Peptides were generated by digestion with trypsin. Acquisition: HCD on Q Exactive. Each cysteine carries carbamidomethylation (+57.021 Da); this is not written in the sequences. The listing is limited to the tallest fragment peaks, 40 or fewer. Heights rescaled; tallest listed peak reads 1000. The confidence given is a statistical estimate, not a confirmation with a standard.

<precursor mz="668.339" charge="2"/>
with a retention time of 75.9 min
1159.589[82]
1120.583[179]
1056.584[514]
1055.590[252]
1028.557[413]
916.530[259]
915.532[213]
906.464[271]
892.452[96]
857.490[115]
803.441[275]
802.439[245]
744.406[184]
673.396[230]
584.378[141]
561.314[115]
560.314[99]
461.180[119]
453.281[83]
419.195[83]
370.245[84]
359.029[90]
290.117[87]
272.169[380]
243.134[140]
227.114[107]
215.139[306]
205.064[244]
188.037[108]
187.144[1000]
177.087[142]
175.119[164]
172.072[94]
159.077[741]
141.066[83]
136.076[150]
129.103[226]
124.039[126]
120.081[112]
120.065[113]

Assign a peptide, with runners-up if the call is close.
KGLATLCIGGGMGT
Confidence: 99%

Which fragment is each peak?
| m/z | ion |
|---|---|
| 120.065 | y1 |
| 159.077 | y2-H2O |
| 172.072 | internal GGG |
| 177.087 | y2 |
| 290.117 | y3-H2O |
| 370.245 | b4 |
| 453.281 | b5-H2O |
| 461.180 | y6-H2O |
| 584.378 | b6 |
| 744.406 | b7 |
| 857.490 | b8 |
| 1028.557 | b11 |
| 1159.589 | b12 |

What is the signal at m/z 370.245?
The peak at m/z 370.245 is assigned to b4, which represents the first 4 residues (KGLA), charge 1+.